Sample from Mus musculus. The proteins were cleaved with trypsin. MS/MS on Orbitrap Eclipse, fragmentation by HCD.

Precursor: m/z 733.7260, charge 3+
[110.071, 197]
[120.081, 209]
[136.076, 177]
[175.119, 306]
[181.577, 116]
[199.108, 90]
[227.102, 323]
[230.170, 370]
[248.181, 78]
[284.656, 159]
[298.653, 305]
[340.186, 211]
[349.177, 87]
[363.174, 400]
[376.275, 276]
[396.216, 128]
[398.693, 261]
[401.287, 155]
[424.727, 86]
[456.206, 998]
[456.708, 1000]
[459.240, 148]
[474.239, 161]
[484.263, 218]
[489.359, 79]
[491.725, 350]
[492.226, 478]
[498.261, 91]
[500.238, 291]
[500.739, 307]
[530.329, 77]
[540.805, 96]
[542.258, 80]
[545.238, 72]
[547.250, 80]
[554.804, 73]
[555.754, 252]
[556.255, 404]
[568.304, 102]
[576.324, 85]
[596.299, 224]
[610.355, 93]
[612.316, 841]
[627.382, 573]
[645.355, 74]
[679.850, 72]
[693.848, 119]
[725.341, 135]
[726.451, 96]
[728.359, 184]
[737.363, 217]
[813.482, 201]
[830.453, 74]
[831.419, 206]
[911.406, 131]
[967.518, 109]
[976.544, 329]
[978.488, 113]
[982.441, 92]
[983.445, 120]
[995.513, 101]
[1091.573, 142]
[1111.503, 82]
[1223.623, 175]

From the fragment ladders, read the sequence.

Precursor m/z 733.7260, charge 3+, neutral mass 2198.156 Da.

The y series goes from the C-terminus, and its starting value is water plus a proton (19.018):
y1 175.119: +156.101 = R
y3 401.287: +226.168 = tentatively L/I + L/I
y4 530.329: +129.042 = E
y5 627.382: +97.053 = P
y6 726.451: +99.069 = V
y7 813.482: +87.031 = S
y8 976.544: +163.062 = Y
y9 1091.573: +115.029 = D
End of the y ladder to MH+: 1107.59 = a stretch that the mass alone does not identify

The b series goes from the N-terminus, and its starting value is a proton (1.007):
b ion 995.513: +994.506 = a stretch that the mass alone does not identify
b ion 1223.623: +228.110 = perhaps D + L/I, or E + V, or M + P (order unknown)

From b 995.513, y 1091.573 and the neutral mass: 113.08 = L/I

Combined: <994.506>LDYSVPE<226.168>R. These steps give only the mass of each gap. Each L may be isoleucine.

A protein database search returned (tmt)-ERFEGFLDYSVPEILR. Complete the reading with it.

994.506: (tmt)-ERFEGF, 994.508 by calculation
226.168: IL, 226.168 by calculation
Total: 2198.157 Da calculated, 2198.156 Da from the precursor.

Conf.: 98%
Matched peaks:
120.08  Imm-F
136.08  Imm-Y
175.12  y1
230.17  tag ion
340.19  internal PEI
396.22  b4²⁺
401.29  y3
424.73  b5²⁺
498.26  b6²⁺
530.33  y4
554.80  b7²⁺
610.36  y5-NH3
612.32  b8²⁺
627.38  y5
645.36  b3-NH3
693.85  b9²⁺
726.45  y6
728.36  b10-H2O²⁺
737.36  b10²⁺
813.48  y7
831.42  b5-NH3
967.52  a6
976.54  y8
978.49  b6-NH3
995.51  b6
1091.57  y9
1223.62  b8